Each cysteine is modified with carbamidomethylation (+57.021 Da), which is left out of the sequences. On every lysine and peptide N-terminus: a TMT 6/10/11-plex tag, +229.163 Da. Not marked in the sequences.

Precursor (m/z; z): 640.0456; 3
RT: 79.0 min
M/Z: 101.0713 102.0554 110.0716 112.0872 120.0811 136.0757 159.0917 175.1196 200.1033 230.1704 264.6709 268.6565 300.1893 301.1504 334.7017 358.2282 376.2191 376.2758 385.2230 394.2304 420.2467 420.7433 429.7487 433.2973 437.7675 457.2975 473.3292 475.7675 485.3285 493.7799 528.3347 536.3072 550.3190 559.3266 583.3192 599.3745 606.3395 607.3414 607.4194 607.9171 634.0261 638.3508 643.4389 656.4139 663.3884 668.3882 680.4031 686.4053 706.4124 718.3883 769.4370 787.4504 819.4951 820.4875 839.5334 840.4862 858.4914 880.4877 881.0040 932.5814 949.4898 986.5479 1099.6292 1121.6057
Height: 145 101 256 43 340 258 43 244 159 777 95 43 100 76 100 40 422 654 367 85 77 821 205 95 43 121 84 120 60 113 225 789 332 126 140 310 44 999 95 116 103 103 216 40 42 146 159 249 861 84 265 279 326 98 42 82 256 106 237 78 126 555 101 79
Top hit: QVAASTAQLLVACK - very strong, 99%
Modified residues: only the fixed ones; Chemical formula: C78[13C]8H150N20[15N]2O24S; Calculated mass: 1917.1123 Da; Backbone bonds with an ion: 13 of 13; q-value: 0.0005; Order not fixed by the main ion series: none
Fragment annotation: y1 = 376.2758, y2 = 536.3072, y2(2+) = 268.6565, y3 = 607.3414, y4 = 706.4124, y5 = 819.4951, y6 = 932.5814, b1 = 358.2282, b2 = 457.2975, b3 = 528.3347, b4 = 599.3745, b5 = 686.4053, b6 = 787.4504, b7 = 858.4914, b8 = 986.5479, b9 = 1099.6292, b5-18 = 668.3882, b6-18 = 769.4370, b7-18 = 840.4862, AQ internal = 200.1033, TAQ internal = 301.1504, immonium Q = 101.0713, tag ion = 230.1704

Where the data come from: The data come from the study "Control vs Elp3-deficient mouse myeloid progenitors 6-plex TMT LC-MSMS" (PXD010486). Sample species: Mus musculus. Sample conditions: material: bone marrow myeloid progenitor cells (Lineage- Sca1- Kit+); genotypes mixed: control (Elp3 floxed) and Elp3-deficient (Elp3 floxed vav-iCre), 3 each. The protease used was trypsin. Source instrument: Q Exactive.